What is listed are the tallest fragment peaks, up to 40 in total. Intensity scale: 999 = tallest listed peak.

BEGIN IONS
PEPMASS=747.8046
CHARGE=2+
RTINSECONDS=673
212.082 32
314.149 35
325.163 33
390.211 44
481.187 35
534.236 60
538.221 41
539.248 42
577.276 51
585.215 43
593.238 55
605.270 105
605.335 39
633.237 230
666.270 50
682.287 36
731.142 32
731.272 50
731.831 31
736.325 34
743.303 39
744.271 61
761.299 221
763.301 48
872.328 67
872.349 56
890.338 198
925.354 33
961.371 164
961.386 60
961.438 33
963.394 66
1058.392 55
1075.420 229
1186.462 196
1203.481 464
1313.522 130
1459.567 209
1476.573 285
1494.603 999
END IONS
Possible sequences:
#1 YQQNAEQY[Phospho]GGTR | 99%
Protein match: Histone-lysine N-methyltransferase SETD2 (SETD2, Q9BYW2); Protein positions: 1286-1297; Order taken from the database: G9-R12
Explained peaks: 1494.603 is precursor | 1203.481 is y10 | 633.237 is y5 | 1075.420 is y9 | 761.299 is y6 | 890.338 is y7 | 1186.462 is y10-17 | 961.371 is y8 | 1313.522 is y11-18 | 605.270 is b5 | 872.328 is y7-18 | 744.271 is y6-17 | 534.236 is b4 | 593.238 is y10-18^2 | 1058.392 is y9-17 | 577.276 is a5 | 666.270 is y11^2 | 390.211 is y4 | 538.221 is y9^2 | 481.187 is y8^2 | 314.149 is QNA internal

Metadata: Biological source: Homo sapiens. Recorded for this sample: strain: HEK293T; material: cell lysate; extract: TiO2 phosphopeptide enrichment. Enzymatic digestion was performed using trypsin.